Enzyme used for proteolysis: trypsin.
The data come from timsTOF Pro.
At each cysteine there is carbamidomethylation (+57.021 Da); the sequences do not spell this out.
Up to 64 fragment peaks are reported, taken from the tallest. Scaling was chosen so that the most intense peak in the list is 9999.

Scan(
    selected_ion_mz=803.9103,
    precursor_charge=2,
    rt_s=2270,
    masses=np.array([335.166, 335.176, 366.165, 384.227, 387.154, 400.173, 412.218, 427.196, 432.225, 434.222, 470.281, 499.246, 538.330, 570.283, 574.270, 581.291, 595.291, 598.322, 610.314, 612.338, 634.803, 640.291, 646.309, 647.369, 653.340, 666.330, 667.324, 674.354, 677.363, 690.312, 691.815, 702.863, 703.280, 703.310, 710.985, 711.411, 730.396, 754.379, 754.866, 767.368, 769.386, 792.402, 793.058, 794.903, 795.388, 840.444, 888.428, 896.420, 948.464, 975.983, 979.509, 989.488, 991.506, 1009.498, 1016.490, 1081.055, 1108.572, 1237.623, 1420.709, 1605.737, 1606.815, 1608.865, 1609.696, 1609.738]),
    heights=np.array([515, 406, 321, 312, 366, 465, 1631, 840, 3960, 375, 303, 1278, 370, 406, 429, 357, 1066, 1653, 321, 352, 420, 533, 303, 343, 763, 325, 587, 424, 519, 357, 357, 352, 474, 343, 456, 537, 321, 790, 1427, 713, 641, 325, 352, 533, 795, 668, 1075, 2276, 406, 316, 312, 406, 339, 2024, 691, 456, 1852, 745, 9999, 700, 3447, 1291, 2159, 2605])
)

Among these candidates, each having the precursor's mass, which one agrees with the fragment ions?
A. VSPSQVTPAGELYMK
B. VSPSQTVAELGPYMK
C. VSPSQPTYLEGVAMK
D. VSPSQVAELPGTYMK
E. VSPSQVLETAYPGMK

VSPSQVLETAYPGMK, option E. Matching b and y ions: 6 for A, 5 for B, 4 for C, 6 for D and 14 for E.

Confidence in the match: very strong, 99%
Peaks accounted for: {"y13": 1420.709, "y4": 432.225, "p": 1606.815, "y8": 896.420, "y9": 1009.498, "y10": 1108.572, "b6": 598.322, "internal PSQV": 412.218, "b5": 499.246, "y5": 595.291, "p-NH3²⁺": 795.388, "y14²⁺": 754.379, "y12-H2O²⁺": 653.340, "y7": 767.368, "b8": 840.444, "b7": 711.411, "p-H2O²⁺": 794.903, "y3": 335.176, "b6-NH3": 581.291, "y9-H2O": 991.506, "y6": 666.330, "y11-NH3²⁺": 610.314}